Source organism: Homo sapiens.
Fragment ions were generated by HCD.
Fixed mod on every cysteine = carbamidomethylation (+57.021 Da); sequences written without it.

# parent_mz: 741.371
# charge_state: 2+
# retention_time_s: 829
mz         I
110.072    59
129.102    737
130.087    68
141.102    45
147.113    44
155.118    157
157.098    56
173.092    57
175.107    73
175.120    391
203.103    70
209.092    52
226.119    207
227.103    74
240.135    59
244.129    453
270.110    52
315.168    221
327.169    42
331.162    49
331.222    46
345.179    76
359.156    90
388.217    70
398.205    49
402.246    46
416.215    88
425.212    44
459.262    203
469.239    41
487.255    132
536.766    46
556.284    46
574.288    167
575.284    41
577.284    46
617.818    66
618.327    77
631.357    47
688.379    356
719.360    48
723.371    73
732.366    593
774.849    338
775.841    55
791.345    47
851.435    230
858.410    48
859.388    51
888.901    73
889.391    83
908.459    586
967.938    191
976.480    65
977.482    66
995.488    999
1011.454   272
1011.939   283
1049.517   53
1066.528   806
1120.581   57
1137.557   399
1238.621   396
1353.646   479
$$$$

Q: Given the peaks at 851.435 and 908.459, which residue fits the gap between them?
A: A difference of 57.024 is observed; it matches glycine (G), residue mass 57.021.

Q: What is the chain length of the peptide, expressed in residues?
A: 14 residues in total.

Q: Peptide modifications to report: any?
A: No.

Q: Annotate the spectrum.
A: 175.120 -> y1 +R; 402.246 -> y3 +NI; 631.357 -> y5 +TQ; 688.379 -> y6 +G; 851.435 -> y7 +Y; 908.459 -> y8 +G; 995.488 -> y9 +S; 1066.528 -> y10 +A; 1137.557 -> y11 +A; 1238.621 -> y12 +T; 1353.646 -> y13 +D; 244.129 -> b2 +KD; 345.179 -> b3 +T; 416.215 -> b4 +A; 487.255 -> b5 +A; 574.288 -> b6 +S; 977.482 -> y9-18; 1049.517 -> y10-17; 226.119 -> b2-18; 227.103 -> b2-17; 327.169 -> b3-18; 398.205 -> b4-18; 469.239 -> b5-18; 388.217 -> a4; 732.366 -> p-18(2+); 173.092 -> int. TA; 331.162 -> int. TAAS; 359.156 -> int. DTAA

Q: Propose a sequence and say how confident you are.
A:
* KDTAASGYGTQNIR | almost certain